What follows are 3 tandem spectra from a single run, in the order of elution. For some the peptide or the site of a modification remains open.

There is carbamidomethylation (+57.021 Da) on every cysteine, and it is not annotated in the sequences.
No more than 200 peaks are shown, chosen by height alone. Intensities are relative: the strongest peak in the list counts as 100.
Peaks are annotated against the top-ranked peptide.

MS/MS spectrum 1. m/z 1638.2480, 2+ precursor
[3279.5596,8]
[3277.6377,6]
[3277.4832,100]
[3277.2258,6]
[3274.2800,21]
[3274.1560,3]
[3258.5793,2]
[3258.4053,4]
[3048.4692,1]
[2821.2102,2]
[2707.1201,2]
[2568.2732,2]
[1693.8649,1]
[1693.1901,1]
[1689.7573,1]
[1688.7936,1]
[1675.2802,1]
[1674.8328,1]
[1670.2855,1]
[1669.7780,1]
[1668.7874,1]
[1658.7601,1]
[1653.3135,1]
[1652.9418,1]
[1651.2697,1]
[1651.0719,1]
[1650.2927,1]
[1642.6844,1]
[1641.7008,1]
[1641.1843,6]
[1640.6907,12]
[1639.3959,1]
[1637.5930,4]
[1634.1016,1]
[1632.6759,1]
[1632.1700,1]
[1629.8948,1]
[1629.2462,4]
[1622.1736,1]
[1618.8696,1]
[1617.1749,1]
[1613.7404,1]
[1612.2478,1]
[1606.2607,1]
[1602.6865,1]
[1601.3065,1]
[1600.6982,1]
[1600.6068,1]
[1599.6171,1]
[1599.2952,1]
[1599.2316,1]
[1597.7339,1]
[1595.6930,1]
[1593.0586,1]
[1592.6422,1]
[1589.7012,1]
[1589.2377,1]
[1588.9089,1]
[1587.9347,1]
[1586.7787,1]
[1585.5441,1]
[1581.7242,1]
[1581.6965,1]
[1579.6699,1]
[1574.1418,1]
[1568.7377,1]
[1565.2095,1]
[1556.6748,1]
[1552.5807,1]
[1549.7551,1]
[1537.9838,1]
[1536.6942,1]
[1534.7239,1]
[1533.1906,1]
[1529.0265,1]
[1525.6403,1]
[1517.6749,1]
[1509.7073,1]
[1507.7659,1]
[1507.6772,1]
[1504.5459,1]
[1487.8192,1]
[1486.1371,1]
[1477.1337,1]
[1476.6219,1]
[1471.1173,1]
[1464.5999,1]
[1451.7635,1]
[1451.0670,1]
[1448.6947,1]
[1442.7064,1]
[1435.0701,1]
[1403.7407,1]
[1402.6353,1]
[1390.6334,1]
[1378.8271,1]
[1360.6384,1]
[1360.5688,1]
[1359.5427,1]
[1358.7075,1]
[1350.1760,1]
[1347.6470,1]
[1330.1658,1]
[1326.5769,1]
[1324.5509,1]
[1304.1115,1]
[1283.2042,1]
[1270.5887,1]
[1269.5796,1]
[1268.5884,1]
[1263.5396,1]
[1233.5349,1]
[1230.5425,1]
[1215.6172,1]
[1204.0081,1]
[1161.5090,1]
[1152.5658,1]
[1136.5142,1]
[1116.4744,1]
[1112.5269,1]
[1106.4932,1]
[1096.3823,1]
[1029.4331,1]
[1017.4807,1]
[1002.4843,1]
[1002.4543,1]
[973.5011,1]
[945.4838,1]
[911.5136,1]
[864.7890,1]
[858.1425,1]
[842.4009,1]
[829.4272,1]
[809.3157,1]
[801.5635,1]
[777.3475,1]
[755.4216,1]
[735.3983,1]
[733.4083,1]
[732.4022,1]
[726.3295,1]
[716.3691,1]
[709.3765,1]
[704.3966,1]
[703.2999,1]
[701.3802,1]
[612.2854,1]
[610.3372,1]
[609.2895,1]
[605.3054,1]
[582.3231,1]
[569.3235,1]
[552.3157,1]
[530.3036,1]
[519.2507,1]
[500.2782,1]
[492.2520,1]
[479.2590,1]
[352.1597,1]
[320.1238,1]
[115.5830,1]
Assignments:
519.2507: y5
1002.4543: y9
1116.4744: y10
1230.5425: y11
2707.1201: y23
2821.2102: y24
1581.6965: y27++
569.3235: b5
732.4022: b6
1263.5396: y22-H2O++
1112.5269: b10-NH3
1556.6748: b13-NH3
1668.7874: b14-H2O
704.3966: a6
1629.2462: p-H2O++
733.4083: b6 isotope
1669.7780: b14-H2O isotope
Peptide: LVIENYPDGQEEWLETENNPEQEDAGTR
Estimated probability: 60%
Could also be: none

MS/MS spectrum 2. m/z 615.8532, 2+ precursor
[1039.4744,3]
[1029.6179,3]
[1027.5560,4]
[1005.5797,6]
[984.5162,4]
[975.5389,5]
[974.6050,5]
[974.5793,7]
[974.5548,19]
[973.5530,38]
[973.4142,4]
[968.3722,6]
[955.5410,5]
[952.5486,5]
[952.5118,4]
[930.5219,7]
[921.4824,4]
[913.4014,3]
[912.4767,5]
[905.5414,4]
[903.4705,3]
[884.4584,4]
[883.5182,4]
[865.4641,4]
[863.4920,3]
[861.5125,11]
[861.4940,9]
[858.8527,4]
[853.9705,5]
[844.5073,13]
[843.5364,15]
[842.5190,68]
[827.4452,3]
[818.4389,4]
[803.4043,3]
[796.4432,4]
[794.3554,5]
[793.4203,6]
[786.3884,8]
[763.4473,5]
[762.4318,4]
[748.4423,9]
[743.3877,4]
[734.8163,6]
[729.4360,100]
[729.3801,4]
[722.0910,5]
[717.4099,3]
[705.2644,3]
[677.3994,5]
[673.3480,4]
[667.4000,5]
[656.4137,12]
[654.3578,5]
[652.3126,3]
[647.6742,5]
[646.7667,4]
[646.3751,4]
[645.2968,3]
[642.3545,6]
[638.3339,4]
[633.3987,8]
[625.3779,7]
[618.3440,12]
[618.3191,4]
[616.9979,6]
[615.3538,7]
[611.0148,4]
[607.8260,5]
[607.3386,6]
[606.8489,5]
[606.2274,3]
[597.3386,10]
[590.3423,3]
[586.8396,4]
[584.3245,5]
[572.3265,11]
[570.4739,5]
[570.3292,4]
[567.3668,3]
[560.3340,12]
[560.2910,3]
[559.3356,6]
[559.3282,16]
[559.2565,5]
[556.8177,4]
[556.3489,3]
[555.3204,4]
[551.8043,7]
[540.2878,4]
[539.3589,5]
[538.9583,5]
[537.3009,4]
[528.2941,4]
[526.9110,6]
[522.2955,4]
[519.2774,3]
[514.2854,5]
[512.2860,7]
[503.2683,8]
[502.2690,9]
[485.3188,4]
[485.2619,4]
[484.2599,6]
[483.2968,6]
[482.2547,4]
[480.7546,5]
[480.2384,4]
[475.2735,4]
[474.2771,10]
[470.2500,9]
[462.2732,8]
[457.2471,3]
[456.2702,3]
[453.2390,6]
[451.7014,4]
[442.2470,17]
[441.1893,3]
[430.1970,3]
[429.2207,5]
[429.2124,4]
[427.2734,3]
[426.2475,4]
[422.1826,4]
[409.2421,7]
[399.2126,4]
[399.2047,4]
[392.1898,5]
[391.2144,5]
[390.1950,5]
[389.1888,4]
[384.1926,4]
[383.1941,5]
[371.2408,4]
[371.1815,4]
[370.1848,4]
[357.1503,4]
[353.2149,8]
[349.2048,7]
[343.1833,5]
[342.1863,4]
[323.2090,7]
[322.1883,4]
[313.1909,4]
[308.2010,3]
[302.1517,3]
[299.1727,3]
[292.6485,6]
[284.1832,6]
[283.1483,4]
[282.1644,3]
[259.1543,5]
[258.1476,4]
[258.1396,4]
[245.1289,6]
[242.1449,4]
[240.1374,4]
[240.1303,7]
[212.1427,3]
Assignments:
462.2732: y4
559.3282: y5
729.4360: y7
842.5190: y8
973.5530: y9
258.1476: b3
389.1888: b4
502.2690: b5
240.1303: b3-H2O
371.1815: b4-H2O
484.2599: b5-H2O
597.3386: b6-H2O
654.3578: b7-H2O
474.2771: a5
606.8489: p-H2O++
607.3386: p-NH3++
342.1863: internal PML
399.2047: internal LGPM
485.2619: b5-H2O isotope
560.3340: y5 isotope
974.5548: y9 isotope
Peptide: GSIMLLGPMLAK
Estimated probability: 90%
Could also be: none
Molecular formula: C55H99N13O14S2; Precursor error: +3.5 ppm; Share of listed intensity explained: 33%; Residues whose order the peaks leave open: G1-I3, L6-G7, M9-K12

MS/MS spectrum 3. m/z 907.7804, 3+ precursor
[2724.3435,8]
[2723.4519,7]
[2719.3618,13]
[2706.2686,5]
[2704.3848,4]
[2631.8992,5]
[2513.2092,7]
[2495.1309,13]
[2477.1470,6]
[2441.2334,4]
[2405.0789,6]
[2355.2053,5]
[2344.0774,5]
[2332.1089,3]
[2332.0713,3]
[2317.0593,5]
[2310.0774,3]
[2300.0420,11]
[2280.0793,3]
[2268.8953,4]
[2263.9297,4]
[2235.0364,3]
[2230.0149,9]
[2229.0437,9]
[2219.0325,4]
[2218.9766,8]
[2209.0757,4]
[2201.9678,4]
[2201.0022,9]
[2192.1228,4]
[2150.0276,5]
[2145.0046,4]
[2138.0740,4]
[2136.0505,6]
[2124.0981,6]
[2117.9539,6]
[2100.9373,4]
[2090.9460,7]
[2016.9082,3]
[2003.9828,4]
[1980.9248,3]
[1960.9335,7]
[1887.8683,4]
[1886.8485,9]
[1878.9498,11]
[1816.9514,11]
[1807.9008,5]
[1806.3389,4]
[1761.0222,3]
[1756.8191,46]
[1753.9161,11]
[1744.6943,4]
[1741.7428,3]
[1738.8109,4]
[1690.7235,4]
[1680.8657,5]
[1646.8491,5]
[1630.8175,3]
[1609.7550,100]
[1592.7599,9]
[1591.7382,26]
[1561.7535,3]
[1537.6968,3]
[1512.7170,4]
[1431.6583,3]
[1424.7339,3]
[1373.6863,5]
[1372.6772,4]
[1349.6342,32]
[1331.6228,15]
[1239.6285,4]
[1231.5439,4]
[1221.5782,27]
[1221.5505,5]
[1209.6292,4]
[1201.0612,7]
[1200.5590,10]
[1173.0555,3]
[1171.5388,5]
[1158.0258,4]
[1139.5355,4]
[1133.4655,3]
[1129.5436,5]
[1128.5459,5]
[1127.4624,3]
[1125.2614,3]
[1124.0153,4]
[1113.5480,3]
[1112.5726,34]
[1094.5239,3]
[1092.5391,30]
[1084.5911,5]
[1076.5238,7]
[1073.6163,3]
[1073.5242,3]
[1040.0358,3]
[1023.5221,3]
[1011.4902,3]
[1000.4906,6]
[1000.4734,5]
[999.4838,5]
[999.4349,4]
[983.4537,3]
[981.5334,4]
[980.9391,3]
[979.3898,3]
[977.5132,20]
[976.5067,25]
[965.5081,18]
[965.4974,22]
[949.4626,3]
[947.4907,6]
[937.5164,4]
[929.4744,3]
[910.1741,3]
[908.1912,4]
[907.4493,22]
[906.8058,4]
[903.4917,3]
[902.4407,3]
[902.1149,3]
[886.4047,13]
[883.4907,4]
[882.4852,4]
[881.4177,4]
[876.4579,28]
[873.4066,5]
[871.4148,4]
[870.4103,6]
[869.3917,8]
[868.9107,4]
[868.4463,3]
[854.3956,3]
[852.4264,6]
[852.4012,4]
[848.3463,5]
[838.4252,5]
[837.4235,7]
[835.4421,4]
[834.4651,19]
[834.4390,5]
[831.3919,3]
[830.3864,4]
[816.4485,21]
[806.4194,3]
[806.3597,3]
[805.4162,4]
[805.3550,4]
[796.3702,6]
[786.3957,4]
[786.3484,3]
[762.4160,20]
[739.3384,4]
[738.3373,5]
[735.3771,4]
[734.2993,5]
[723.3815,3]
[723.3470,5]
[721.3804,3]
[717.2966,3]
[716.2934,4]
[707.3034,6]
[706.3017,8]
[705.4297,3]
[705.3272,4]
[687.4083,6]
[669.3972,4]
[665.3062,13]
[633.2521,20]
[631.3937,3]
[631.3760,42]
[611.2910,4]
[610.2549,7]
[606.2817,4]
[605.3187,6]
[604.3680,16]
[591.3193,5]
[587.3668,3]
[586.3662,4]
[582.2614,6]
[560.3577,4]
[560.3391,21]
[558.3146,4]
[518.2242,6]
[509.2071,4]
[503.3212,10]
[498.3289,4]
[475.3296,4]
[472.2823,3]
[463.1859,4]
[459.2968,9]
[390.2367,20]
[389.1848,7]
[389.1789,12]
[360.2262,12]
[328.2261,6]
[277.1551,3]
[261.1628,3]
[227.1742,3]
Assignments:
360.2262: y3
459.2968: y4
560.3391: y5
631.3760: y6
762.4160: y7
876.4579: y8
1092.5391: y10
1221.5782: y11
611.2910: y11++
1349.6342: y12
1512.7170: y13
1609.7550: y14
1756.8191: y15
2016.9082: y17
2117.9539: y18
2218.9766: y19
2332.0713: y20
2495.1309: y21
227.1742: b2
390.2367: b3
503.3212: b4
604.3680: b5
834.4651: b7
965.4974: b8
1112.5726: b9
1209.6292: b10
1372.6772: b11
2090.9460: b17
1331.6228: y12-H2O
1591.7382: y14-H2O
796.3702: y14-H2O++
1738.8109: y15-H2O
870.4103: y15-NH3++
2100.9373: y18-NH3
2201.0022: y19-H2O
2201.9678: y19-NH3
1158.0258: y20-NH3++
2477.1470: y21-H2O
586.3662: b5-H2O
687.4083: b6-H2O
816.4485: b7-H2O
947.4907: b8-H2O
2344.0774: b20-H2O
475.3296: a4
902.1149: p-NH3+++
277.1551: internal LY
389.1789: internal PYQ
463.1859: internal TTEM
509.2071: internal TEMF
518.2242: internal PYQE
633.2521: internal PYQED
734.2993: internal PYQEDT
587.3668: b5-H2O isotope
1373.6863: b11 isotope
Peptide: ILYITTEMFPYQEDTNMATVVNK
Estimated probability: 99%
Could also be: none
Molecular formula: C122H189N27O39S2; Precursor error: +4.3 ppm; Share of listed intensity explained: 49%; Residues whose order the peaks leave open: D14-T15, V21-K23

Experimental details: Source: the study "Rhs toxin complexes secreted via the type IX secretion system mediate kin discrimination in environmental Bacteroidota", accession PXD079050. The biological material was derived from Chryseobacterium nematophagum. Conditions of this sample: material: culture supernatant (secreted proteins); time: overnight culture; extract: TCA precipitation. The sample was digested using trypsin. The spectra were recorded on timsTOF HT.